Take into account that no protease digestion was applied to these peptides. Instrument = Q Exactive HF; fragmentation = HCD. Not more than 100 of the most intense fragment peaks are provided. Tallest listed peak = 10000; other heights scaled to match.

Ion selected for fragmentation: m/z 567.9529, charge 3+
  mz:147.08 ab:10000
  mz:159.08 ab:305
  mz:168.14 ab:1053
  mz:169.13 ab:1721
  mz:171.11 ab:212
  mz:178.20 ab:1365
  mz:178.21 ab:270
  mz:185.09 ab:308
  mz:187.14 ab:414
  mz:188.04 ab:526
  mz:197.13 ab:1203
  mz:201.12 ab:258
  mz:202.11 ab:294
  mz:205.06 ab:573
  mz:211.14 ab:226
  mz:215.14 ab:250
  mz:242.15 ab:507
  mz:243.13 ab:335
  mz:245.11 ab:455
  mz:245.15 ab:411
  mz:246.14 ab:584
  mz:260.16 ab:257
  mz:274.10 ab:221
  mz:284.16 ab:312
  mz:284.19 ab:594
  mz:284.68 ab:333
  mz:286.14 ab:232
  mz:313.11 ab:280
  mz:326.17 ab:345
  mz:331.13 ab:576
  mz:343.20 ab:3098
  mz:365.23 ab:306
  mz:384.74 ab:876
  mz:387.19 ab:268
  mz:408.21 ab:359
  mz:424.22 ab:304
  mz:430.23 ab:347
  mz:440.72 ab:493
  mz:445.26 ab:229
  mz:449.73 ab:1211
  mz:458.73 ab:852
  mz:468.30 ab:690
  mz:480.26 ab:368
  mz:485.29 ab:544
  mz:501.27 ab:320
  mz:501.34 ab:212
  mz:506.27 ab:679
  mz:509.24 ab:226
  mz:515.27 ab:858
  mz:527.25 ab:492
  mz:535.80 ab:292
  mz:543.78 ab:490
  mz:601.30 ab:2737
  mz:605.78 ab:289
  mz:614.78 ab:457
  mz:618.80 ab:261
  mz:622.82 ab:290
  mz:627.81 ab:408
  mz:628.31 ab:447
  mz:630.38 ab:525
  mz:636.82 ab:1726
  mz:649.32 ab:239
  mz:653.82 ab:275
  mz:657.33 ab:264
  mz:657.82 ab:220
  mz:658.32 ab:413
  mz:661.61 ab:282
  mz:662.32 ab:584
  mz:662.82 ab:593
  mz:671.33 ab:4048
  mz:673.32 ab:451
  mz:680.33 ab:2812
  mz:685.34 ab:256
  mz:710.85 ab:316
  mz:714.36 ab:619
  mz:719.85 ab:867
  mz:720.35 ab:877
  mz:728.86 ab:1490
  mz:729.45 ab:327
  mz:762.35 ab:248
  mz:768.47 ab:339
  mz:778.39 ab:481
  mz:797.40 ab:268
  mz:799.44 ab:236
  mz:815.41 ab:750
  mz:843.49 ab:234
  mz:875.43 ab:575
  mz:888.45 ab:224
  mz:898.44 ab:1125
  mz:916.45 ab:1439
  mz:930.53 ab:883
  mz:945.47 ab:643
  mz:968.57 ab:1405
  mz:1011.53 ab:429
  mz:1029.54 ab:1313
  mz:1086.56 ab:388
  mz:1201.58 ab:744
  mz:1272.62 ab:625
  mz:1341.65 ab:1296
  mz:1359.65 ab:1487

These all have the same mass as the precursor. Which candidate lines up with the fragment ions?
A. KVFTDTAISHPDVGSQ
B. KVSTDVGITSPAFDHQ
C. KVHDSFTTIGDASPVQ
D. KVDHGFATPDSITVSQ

Answer: C
Ion types: b and y; matched: 2 for A, 2 for B, 24 for C and 7 for D.

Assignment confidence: near certain
Assigned peaks:
147.08 → y1
159.08 → int. AS
169.13 → int. PV-CO
171.11 → int. IG
185.09 → int. SP
187.14 → int. TI-CO
197.13 → int. PV
211.14 → b2-NH3
215.14 → int. TI
246.14 → y2
274.10 → int. DAS
284.16 → int. SPV
286.14 → int. IGD
326.17 → y3-NH3
331.13 → int. GDAS
343.20 → y3
365.23 → b3
387.19 → int. TIGD
408.21 → b7(2+)
430.23 → y4
449.73 → b8-H2O(2+)
458.73 → b8(2+)
480.26 → b4
506.27 → b9-H2O(2+)
515.27 → b9(2+)
543.78 → b10(2+)
601.30 → b11(2+)
627.81 → b12-H2O(2+)
628.31 → b12-H2O(2+)+i
636.82 → b12(2+)
671.33 → b13-H2O(2+)
673.32 → y7
680.33 → b13(2+)
714.36 → b6
719.85 → b14-H2O(2+)
720.35 → b14-H2O(2+)+i
728.86 → b14(2+)
778.39 → b15(2+)
797.40 → b7-H2O
815.41 → b7
898.44 → b8-H2O
916.45 → b8
1011.53 → b9-H2O
1029.54 → b9
1086.56 → b10
1201.58 → b11
1272.62 → b12
1341.65 → b13-H2O
1359.65 → b13